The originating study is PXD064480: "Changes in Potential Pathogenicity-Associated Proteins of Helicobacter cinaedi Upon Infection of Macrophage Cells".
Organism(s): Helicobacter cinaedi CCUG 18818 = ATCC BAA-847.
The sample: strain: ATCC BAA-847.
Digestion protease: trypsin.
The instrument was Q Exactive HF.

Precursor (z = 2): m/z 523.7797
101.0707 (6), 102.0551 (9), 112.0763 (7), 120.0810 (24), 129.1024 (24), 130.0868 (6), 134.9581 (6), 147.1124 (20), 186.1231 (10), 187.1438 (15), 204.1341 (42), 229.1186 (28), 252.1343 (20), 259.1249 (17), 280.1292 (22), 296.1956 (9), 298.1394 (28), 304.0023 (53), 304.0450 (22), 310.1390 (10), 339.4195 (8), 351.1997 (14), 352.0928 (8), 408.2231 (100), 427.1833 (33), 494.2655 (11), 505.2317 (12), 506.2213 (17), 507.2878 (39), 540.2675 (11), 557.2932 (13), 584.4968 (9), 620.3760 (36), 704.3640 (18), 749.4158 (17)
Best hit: [-17.0265]-QSVELVGFGK, very strong
PTMs: cyclisation to pyroglutamate on the N-terminus
Formula: C48H75N11O15
Monoisotopic mass: 1045.5444 Da
Matched intensity: 65%
Source protein: DNA-binding protein HU (hup, A0AAI8QHU3)
Residues: 41-50
Taxon: Helicobacter cinaedi
Precursor neutral mass: 1045.545 Da
Residues whose order the peaks leave open: Q1-V3
Fragment ions:
101.0707 6 Imm-Q
102.0551 9 Imm-E
112.0763 7 unknown
120.0810 24 Imm-F
129.1024 24 y1-H2O
130.0868 6 y1-NH3
134.9581 6 unknown
147.1124 20 y1
186.1231 10 y2-H2O
187.1438 15 unknown
204.1341 42 y2
229.1186 28 VE internal
252.1343 20 unknown
259.1249 17 unknown
280.1292 22 b3-H2O
296.1956 9 unknown
298.1394 28 b3
304.0023 53 unknown
304.0450 22 unknown
310.1390 10 unknown
339.4195 8 unknown
351.1997 14 y3
352.0928 8 unknown
408.2231 100 y4
427.1833 33 b4
494.2655 11 unknown
505.2317 12 unknown
506.2213 17 unknown
507.2878 39 y5
540.2675 11 b5
557.2932 13 unknown
584.4968 9 unknown
620.3760 36 y6
704.3640 18 unknown
749.4158 17 y7